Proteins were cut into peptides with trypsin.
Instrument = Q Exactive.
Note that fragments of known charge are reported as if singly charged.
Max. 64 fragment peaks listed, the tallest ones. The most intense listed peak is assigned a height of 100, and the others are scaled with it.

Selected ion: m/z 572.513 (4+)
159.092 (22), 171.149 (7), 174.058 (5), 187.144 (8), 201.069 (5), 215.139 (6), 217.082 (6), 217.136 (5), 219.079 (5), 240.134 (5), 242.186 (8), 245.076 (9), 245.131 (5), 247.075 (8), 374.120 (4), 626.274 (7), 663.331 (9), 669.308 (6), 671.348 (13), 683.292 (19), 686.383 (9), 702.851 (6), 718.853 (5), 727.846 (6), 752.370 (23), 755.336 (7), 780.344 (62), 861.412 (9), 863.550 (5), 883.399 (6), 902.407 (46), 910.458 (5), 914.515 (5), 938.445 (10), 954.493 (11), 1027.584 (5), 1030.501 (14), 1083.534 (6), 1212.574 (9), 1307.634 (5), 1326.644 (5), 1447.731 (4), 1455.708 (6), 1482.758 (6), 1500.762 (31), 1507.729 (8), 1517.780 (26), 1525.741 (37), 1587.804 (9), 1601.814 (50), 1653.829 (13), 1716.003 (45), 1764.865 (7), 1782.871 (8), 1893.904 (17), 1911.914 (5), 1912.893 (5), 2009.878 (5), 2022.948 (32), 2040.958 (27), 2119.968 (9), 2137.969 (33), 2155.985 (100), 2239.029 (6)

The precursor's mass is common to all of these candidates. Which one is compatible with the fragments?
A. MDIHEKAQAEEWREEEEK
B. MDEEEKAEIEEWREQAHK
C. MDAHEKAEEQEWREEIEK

B
b and y ions with a match: 3 for A, 12 for B and 3 for C.

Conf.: near certain, 99%
Fragment assignments: {"imm. W": 159.092, "DE-CO internal": 217.082, "a2": 219.079, "DE internal": 245.076, "b2": 247.075, "DEE internal": 374.120, "y10^2": 663.331, "y11-H2O^2": 718.853, "y11^2": 727.846, "y7": 954.493, "y8": 1083.534, "y9": 1212.574, "y10-H2O": 1307.634, "y12-H2O": 1507.729, "y12": 1525.741, "y13": 1653.829, "y14-H2O": 1764.865, "y14": 1782.871, "y15-H2O": 1893.904, "y15": 1911.914, "y16-H2O": 2022.948, "y16": 2040.958, "y17-H2O": 2137.969, "y17": 2155.985}